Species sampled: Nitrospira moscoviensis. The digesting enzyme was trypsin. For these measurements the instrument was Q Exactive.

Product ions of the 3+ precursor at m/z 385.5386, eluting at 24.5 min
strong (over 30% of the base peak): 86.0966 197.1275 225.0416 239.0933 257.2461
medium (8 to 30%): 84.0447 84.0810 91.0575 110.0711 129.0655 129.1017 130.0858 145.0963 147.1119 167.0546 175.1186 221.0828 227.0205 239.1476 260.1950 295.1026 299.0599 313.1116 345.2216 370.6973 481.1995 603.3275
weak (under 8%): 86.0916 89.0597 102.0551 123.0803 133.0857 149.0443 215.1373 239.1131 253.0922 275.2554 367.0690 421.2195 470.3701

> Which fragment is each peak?
147.1119 -> y1, 260.1950 -> y2, 603.3275 -> y5, 370.6973 -> y6++, 421.2195 -> y7++, 129.1017 -> y1-H2O, 130.0858 -> y1-NH3, 102.0551 -> a1, 215.1373 -> a2, 481.1995 -> internal-HDVE, 84.0447 -> imm. E-H2O, 84.0810 -> imm. K-NH3, 86.0966 -> imm. L/I, 110.0711 -> imm. H

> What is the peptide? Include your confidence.
  ELATHDVELK (prob. 0.99)